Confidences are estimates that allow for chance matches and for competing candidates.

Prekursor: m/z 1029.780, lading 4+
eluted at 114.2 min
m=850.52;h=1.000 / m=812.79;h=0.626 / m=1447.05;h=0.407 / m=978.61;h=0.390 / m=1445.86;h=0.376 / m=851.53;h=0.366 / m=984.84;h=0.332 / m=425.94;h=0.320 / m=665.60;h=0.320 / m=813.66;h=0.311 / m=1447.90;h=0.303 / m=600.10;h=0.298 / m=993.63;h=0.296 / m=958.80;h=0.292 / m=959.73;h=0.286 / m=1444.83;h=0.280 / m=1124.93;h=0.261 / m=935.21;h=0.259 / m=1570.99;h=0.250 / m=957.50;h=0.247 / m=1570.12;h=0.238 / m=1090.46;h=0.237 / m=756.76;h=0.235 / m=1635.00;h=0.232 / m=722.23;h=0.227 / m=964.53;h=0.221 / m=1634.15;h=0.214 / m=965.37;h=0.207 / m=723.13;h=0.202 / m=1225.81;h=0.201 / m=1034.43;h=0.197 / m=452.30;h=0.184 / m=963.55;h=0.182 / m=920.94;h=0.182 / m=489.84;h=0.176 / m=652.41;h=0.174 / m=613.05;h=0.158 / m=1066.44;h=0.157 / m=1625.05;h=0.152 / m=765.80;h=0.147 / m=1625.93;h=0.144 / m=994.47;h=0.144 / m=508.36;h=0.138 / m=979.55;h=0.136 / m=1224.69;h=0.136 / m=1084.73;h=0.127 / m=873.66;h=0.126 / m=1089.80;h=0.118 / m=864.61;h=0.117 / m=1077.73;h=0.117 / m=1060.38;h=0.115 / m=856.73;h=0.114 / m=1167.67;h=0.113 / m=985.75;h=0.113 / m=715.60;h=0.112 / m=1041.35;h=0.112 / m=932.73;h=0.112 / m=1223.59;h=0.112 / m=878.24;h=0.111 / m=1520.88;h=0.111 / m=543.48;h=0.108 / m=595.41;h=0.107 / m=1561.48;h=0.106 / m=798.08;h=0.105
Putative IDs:
1. [+304.2071]-FPFFNPIQTQVFNTVYNSDDNVFVGAPTGSGK[+304.2071] - probable, 90%
Mods: a TMTpro tag on the N-terminus and a TMTpro tag on K32; Formula: C178[13C]14H281N41[15N]4O55; Intensity explained: 44%; Bonds covered: 14 of 31; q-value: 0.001; Protein match: U5 small nuclear ribonucleoprotein 200 kDa helicase (SNRNP200, O75643); Precursor neutral mass: 4115.091 Da; Stretches of unproven order: P2-N5, P6-I7, Q8-V11, F12-T14, V15-Y16, S18-V22, G25-A26, P27-T28, G31-K32
Annotation:
mz,ion
850.52,y6
812.79,b11++
1447.05,b22++
978.61,y8
851.53,y6 iso1
425.94,y6++
1124.93,b16++
935.21,y16++
957.50,b5
1570.12,b24++
1634.15,b26++
452.30,b1
489.84,y8++
652.41,y4
613.05,y10++
1066.44,y18++
1625.05,b26-H2O++
508.36,y2
979.55,y8 iso1
1224.69,y10
1077.73,y9
1167.67,b7
878.24,y15++
595.41,y3

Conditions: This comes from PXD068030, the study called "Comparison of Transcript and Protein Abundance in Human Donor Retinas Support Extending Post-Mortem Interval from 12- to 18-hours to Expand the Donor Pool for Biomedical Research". The sample comes from Homo sapiens. The sample: material: retina (macular punch inferior to fovea); mixed in multiplex: post-mortem interval 12 h and 18 h, 7 donors; fraction: high pH fraction 40% acetonitrile. Enzymatic digestion was performed using trypsin. Mass spectrometer: Orbitrap Eclipse. Fragmentation method: CID. MS2 resolution: low (0.5 m/z tolerance).